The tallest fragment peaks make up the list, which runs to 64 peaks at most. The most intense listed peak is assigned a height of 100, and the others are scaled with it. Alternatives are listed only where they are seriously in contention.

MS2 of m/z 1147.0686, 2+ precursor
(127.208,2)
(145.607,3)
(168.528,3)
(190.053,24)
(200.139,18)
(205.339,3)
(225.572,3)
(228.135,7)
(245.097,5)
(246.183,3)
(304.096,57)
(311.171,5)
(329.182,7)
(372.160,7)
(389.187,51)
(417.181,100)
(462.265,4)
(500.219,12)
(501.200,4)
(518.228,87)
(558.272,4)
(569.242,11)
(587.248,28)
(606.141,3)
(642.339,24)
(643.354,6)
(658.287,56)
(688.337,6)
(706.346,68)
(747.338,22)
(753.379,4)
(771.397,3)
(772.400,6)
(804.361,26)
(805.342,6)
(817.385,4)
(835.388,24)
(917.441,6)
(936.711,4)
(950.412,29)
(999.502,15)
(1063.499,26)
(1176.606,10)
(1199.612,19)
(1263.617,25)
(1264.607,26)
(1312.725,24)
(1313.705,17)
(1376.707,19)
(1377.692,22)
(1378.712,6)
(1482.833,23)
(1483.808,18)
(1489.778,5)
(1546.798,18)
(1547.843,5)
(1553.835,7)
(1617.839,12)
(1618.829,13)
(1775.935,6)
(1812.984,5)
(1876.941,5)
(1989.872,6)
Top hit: (ac)-M(ox)NITSAAGIISLLDEPM(ox)SEVK
P(correct): 99%
PTMs: acetylation on the N-terminus, oxidation on M1 and oxidation on M17 | Elemental formula: C97H165N23O36S2 | Calculated monoisotopic mass: 2292.1229 Da | Mass error: -0.1 ppm | Matched intensity: 76% | Cleavages seen: 14 of 20 | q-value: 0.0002 | Protein match: 26S proteasome non-ATPase regulatory subunit 1 (LOC118267453, A0A2H1W0Q6) | Protein's organism: Spodoptera frugiperda | Measured neutral mass: 2292.123 Da
What each peak is:
(127.208,2) [n/a]
(145.607,3) [n/a]
(168.528,3) [n/a]
(190.053,24) [b1]
(200.139,18) [NI-CO internal]
(205.339,3) [n/a]
(225.572,3) [n/a]
(228.135,7) [NI internal]
(245.097,5) [PM(ox) internal]
(246.183,3) [y2]
(304.096,57) [b2]
(311.171,5) [NIT-H2O internal]
(329.182,7) [NIT internal]
(372.160,7) [n/a]
(389.187,51) [a3]
(417.181,100) [b3]
(462.265,4) [n/a]
(500.219,12) [b4-H2O]
(501.200,4) [b4-NH3]
(518.228,87) [b4]
(558.272,4) [n/a]
(569.242,11) [n/a]
(587.248,28) [b5-H2O]
(606.141,3) [n/a]
(642.339,24) [n/a]
(643.354,6) [n/a]
(658.287,56) [b6-H2O]
(688.337,6) [y6-H2O]
(706.346,68) [y6]
(747.338,22) [b7]
(753.379,4) [n/a]
(771.397,3) [n/a]
(772.400,6) [n/a]
(804.361,26) [b8]
(805.342,6) [n/a]
(817.385,4) [y7-H2O]
(835.388,24) [y7]
(917.441,6) [b9]
(936.711,4) [n/a]
(950.412,29) [y8]
(999.502,15) [y9-CH4SO]
(1063.499,26) [y9]
(1176.606,10) [n/a]
(1199.612,19) [y11-CH4SO]
(1263.617,25) [y11]
(1264.607,26) [n/a]
(1312.725,24) [n/a]
(1313.705,17) [n/a]
(1376.707,19) [y12]
(1377.692,22) [n/a]
(1378.712,6) [n/a]
(1482.833,23) [n/a]
(1483.808,18) [n/a]
(1489.778,5) [y13]
(1546.798,18) [y14]
(1547.843,5) [n/a]
(1553.835,7) [y15-CH4SO]
(1617.839,12) [y15]
(1618.829,13) [y15 isotope]
(1775.935,6) [y17]
(1812.984,5) [n/a]
(1876.941,5) [y18]
(1989.872,6) [n/a]

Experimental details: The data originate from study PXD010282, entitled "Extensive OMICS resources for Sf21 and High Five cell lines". Species in the dataset: Spodoptera frugiperda and Trichoplusia ni. The sample: strain: High Five; material: cells; extract: tryptic peptides, high pH reversed-phase prefractionated; method: MaxQuant Andromeda peak list, HCD FTMS. Digestion protease: trypsin. Multiply charged fragments may be listed at their singly charged m/z, since the data were charge-deconvoluted.